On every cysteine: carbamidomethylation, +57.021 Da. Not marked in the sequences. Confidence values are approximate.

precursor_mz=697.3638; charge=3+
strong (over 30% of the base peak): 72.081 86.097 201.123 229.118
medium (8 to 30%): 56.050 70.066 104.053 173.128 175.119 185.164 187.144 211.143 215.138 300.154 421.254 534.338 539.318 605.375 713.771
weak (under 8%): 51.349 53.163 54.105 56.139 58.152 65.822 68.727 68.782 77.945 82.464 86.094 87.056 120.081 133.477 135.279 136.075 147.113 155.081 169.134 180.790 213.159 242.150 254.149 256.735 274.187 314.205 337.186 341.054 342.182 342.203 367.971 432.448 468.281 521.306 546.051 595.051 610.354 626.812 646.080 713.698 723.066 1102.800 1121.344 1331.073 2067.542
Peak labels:
175.119 → y1 +R
274.187 → y2 +V
421.254 → y3 +F
534.338 → y4 +L
605.375 → y5 +A
626.812 → y11²⁺
229.118 → b2 +DI
300.154 → b3 +A
201.123 → a2
155.081 → int(PG)
187.144 → int(TL-CO)
215.138 → int(TL)
254.149 → int(PGV)
314.205 → int(VTL)
468.281 → int(PGVTL)
539.318 → int(PGVTLA)
70.066 → P immonium
72.081 → V immonium
86.097 → L/I immonium
87.056 → N immonium
104.053 → M immonium
120.081 → F immonium
Possible peptides:
1. DIAPGVTLAPSMSNMALFVR (confidence 0.90)
Modified residues: none; Elemental formula: C92H152N24O27S2; Monoisotopic mass: 2089.0700 Da; Mass error: -0.2 ppm; Share of listed intensity explained: 67%; Backbone bonds with an ion: 8 of 19; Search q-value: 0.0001; Source protein: Phosphoketolase (CNAG_06923, J9VR37); Order not shown by the fragments: D1-I2, P4-A9, P10-M15

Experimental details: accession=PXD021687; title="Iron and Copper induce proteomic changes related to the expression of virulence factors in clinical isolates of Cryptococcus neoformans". Sample source (organism): Cryptococcus neoformans VNI. Cells were broken by bead beating in lysis buffer and the cytoplasmic extract was cleaned on a concentrator gel. Proteins were reduced, alkylated and digested in-gel with trypsin. Label-free nanoLC-MS/MS was run on an EASY-nLC1000 with a Q Exactive HF. Experimental condition: strain: clinical isolate 2807 (VNI); material: cytoplasmic protein extract of yeast cells; medium: minimal medium. Digestion was done with trypsin. Mass spectrometer used: Q Exactive HF.